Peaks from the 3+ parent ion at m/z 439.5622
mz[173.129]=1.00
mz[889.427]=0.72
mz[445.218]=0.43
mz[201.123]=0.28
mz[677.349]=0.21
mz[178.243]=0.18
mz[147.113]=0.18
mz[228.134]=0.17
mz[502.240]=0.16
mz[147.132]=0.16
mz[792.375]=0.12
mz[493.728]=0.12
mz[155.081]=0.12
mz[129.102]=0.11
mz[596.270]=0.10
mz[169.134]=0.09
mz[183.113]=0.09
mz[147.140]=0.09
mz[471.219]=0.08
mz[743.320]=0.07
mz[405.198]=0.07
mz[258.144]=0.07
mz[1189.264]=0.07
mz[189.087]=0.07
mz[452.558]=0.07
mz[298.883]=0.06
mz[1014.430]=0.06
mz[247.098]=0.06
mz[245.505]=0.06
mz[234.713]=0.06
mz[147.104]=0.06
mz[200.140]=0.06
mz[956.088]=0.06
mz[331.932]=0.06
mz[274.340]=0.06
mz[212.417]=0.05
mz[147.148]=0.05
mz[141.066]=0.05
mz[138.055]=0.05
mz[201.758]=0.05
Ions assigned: 147.11 (y1 +K), 405.20 (y3 +EE), 677.35 (y6 +GSK), 792.38 (y7 +D), 889.43 (y8 +P), 445.22 (y8^2), 502.24 (y9^2 +N), 201.12 (b2 +TV), 129.10 (y1-H2O), 258.14 (y2-H2O), 493.73 (y9-NH3^2), 183.11 (b2-H2O), 173.13 (a2), 200.14 (internal IN-CO), 228.13 (internal IN)
Matches:
#1 TVINPDGSKEEK (0.99)
Modified residues: none | Formula: C55H93N15O22 | Precursor error: +2.1 ppm | Share of listed intensity explained: 67% | Bonds covered: 7 of 11 | Specificity: one end was not made by the enzyme | Residues whose order the peaks leave open: T1-V2, G7-K9

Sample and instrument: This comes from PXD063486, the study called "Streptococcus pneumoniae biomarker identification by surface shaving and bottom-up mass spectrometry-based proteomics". This one is from Streptococcus pneumoniae. Experimental condition: strain: CCUG 17113; material: intact cells (surface-shaved peptides); medium: Columbia agar with 5% horse blood; time: 18 h (stationary phase); extract: trypsin surface shaving; method: Orbitrap Fusion Lumos, DDA. Proteins were cut into peptides with trypsin.